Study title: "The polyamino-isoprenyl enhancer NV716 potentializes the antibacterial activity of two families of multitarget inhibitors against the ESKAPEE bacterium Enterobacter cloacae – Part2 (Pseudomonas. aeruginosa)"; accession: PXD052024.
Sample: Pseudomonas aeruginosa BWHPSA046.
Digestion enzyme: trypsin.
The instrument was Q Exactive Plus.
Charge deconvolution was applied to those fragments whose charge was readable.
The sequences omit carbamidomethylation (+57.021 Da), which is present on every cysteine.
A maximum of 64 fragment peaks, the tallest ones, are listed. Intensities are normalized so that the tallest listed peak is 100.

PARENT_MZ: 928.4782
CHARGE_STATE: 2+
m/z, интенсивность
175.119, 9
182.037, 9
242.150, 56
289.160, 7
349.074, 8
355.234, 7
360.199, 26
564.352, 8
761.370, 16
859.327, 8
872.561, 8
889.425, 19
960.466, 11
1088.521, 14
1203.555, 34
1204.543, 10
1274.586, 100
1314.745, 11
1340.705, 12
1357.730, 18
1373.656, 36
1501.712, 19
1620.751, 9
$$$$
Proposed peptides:
1) GALIQVADQAQACAVANR: 0.99
Monoisotopic mass: 1854.9370 Da; Precursor mass error: +2.6 ppm; Observed mass: 1854.942 Da
Annotated peaks: 175.119 y1 | 289.160 y2 | 360.199 y3 | 761.370 y7 | 889.425 y8 | 960.466 y9 | 1088.521 y10 | 1203.555 y11 | 1274.586 y12 | 1373.656 y13 | 1501.712 y14 | 242.150 b3 | 355.234 b4 | 564.352 b6-H2O